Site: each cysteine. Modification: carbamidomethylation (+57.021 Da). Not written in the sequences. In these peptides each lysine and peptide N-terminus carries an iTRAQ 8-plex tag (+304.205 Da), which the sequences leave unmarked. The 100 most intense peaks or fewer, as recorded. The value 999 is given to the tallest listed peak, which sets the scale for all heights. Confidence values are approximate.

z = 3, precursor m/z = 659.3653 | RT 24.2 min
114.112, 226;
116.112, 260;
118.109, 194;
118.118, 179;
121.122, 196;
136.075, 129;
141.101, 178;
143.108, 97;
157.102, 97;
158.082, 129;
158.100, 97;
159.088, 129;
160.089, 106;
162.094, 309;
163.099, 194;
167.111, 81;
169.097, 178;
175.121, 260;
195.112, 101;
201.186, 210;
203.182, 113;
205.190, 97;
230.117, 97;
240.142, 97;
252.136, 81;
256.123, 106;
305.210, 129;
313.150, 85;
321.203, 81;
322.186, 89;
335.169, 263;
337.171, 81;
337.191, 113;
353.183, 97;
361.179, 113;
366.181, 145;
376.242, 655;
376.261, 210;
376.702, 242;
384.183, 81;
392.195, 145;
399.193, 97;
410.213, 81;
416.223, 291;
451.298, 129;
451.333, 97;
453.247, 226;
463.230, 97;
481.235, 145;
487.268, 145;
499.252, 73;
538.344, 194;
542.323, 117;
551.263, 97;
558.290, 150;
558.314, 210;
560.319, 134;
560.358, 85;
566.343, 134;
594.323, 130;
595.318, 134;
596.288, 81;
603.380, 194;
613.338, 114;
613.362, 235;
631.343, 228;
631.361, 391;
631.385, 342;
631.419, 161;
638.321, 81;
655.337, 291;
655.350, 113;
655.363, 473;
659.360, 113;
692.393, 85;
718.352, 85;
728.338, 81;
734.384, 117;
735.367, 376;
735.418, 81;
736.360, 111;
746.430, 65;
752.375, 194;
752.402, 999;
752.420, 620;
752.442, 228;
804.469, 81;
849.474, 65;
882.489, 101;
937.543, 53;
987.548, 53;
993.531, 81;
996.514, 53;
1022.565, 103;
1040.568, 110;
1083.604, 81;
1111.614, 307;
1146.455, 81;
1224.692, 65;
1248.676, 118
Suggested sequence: APSAPPGTGALPPAAPSGR (secure, 99%)
Elemental formula: C80[13C]7H142N25[15N]O26 | Calculated mass: 1975.0794 Da | Mass error: -2.7 ppm | Intensity explained: 43% | Cleavages seen: 14 of 18 | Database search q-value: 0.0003 | Neutral mass: 1975.074 Da
Peak assignments: 175.121 [y1], 160.089 [y3 2+], 416.223 [y4], 487.268 [y5], 558.290 [y6], 655.350 [y7], 752.402 [y8], 376.702 [y8 2+], 993.531 [y11], 1248.676 [y14], 376.242 [b1], 631.361 [b4], 882.489 [b7], 1040.568 [b9], 1111.614 [b10], 1224.692 [b11], 399.193 [y4-NH3], 638.321 [y7-NH3], 734.384 [y8-H2O], 735.367 [y8-NH3], 542.323 [b3-H2O], 613.362 [b4-H2O], 1022.565 [b9-H2O], 1083.604 [a10], 659.360 [p 3+], 313.150 [PGTG internal], 353.183 [PSAP internal], 384.183 [PGTGA internal], 481.235 [PPGTGA internal], 305.210 [whole tag], 114.112 [reporter], 116.112 [reporter], 118.109 [reporter], 118.118 [reporter], 121.122 [reporter]

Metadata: The sample material stems from Felis catus. Recorded for this sample: time: 7 days post-infection. The digest was prepared with trypsin. Tandem mass spectra were obtained on TripleTOF 5600.